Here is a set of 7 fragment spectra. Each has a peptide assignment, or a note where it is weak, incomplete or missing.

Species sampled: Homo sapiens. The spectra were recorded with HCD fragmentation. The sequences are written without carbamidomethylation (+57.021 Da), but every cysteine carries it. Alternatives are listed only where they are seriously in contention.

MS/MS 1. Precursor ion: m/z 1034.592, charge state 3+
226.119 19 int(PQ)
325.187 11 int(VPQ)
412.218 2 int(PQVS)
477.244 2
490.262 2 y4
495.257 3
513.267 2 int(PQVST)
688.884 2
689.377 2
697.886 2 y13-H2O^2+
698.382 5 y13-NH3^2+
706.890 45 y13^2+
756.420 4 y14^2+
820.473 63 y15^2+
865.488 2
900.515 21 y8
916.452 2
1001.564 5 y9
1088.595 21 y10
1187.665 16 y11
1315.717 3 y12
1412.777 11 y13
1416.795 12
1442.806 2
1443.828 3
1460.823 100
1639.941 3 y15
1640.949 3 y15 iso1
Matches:
- KFQNALLVRYTKKVPQVSTPTLVEVSR, probability 0.90
From protein: Albumin (ALB, P02768)
Residues whose order the peaks leave open: K1-K12, P20-V23, E24-R27

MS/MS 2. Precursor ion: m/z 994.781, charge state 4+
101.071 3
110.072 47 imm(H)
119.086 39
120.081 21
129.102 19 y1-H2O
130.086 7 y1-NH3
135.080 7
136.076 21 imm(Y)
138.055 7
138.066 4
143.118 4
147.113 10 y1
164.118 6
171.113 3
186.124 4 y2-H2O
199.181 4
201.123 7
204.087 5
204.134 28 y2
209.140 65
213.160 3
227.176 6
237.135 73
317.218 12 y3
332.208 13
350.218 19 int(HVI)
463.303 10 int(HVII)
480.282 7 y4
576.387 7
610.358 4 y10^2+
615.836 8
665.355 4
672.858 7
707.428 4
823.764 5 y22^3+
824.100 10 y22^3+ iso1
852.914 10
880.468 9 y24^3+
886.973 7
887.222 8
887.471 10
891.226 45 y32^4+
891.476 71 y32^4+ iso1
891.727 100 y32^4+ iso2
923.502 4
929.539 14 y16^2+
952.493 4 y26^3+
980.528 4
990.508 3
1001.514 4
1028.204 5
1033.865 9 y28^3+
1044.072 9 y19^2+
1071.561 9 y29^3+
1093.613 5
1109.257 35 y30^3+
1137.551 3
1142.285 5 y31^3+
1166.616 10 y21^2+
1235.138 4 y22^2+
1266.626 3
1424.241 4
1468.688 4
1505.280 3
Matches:
- R(+0.98)TRHVIILMTDGLHNMGGDPITVIDEIRDLLYIGK, probability 0.40
- RTRHVIILMTDGLHNMGGDPITVIDEIRDLLYIGK picked at isotope +1, probability 0.40
- RTRHVIILMTDGLHN(+0.98)MGGDPITVIDEIRDLLYIGK, probability 0.05
From protein: Complement factor B (CFB, P00751)

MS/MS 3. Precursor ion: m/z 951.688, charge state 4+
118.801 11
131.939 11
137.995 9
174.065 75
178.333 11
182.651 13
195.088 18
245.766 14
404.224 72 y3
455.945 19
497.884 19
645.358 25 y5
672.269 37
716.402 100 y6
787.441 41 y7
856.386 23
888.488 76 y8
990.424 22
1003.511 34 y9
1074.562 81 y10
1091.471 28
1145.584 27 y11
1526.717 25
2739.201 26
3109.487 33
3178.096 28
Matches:
- GYDQSAYDGKDYIALN(+0.98)EHLRSCTAADTAAQITQR, probability 0.25
- GYDQSAYDGKDYIALNEHLRSCTAADTAAQITQR picked at isotope +1, probability 0.20
- GYDQ(+0.98)SAYDGKDYIALNEHLRSCTAADTAAQITQR, probability 0.15

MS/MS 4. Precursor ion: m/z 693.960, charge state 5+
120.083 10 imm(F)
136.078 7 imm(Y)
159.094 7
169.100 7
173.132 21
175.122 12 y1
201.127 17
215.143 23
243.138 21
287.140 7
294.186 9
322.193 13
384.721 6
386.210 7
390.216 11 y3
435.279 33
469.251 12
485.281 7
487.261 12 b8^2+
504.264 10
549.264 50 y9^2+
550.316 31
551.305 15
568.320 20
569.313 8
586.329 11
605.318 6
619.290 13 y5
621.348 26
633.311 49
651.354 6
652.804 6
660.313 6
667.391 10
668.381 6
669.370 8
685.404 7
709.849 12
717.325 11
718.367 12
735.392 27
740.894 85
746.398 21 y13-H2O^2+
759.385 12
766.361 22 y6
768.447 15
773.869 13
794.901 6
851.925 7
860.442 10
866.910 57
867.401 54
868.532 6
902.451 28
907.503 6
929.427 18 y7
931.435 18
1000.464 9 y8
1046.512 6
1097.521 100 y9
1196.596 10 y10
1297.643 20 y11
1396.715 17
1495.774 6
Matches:
- (+42.01)-TKMKEIAEAYLGGKVHSAVITVPAYFNDSQR, probability 0.90
From protein: Heat shock-related 70 kDa protein 2 (HSPA2, P54652)
Residues whose order the peaks leave open: T1-E8, A9-I20, N27-D28, S29-Q30

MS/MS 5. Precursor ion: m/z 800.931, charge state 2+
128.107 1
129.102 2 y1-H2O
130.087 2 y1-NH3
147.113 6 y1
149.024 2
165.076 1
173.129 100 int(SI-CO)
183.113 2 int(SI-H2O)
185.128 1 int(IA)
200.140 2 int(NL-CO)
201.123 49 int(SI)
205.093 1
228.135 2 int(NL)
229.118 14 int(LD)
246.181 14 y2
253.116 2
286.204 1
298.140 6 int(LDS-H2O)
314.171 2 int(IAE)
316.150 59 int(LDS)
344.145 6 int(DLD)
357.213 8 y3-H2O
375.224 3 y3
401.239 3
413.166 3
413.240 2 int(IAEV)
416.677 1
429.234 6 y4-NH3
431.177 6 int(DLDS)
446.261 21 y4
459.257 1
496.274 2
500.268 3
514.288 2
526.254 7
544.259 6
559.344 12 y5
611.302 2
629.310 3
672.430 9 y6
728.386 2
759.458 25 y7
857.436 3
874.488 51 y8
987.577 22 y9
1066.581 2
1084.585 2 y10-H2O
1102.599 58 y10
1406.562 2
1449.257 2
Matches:
- N(+0.98)RNLDLDSIIAEVK, probability 0.70
- NR(+0.98)NLDLDSIIAEVK, probability 0.20
- NRN(+0.98)LDLDSIIAEVK, probability 0.10
Too few site-determining ions to place the modification firmly.

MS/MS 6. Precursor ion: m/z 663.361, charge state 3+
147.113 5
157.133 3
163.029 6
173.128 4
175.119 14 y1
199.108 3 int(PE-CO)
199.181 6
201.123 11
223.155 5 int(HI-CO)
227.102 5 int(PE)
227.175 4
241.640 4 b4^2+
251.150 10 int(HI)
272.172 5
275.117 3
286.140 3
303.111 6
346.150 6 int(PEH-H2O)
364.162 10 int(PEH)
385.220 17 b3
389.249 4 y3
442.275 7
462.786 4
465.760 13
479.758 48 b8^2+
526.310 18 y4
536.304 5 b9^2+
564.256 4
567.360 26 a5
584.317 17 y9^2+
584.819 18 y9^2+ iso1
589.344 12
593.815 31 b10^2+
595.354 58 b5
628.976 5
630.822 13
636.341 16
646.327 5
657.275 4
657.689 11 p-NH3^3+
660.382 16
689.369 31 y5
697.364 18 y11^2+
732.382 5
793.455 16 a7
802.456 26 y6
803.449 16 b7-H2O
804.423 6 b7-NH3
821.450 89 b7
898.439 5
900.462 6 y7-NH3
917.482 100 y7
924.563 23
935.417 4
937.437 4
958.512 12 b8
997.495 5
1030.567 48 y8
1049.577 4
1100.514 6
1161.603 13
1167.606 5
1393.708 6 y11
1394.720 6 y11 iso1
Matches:
- REVPIPEHIDIYHLTR, probability 0.99
From protein: ATP-binding cassette sub-family F member 2 (ABCF2, Q9UG63)
Residues whose order the peaks leave open: R1-V3, P6-E7, L14-T15

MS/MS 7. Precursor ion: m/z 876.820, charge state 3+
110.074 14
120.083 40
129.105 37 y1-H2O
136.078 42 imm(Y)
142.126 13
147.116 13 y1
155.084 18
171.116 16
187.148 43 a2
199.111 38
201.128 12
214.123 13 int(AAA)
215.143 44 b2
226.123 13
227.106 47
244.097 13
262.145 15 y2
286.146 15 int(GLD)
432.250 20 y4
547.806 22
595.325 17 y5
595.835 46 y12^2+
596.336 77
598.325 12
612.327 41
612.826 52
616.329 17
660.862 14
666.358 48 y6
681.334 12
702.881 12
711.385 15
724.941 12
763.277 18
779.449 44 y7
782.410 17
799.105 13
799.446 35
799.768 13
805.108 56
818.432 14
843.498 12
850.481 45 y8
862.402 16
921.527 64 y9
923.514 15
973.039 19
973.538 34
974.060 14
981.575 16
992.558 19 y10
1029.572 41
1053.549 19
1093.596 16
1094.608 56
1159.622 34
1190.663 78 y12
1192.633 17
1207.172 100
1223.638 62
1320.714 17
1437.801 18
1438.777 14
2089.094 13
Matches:
- TITGLNVLRIIN(+0.98)EPTAAAIAYGLDK, probability 0.45
- TITGLN(+0.98)VLRIINEPTAAAIAYGLDK, probability 0.25
- TITGLNVLRIINEPTAAAIAYGLDK picked at isotope +1, probability 0.15
From protein: Heat shock-related 70 kDa protein 2 (HSPA2, P54652)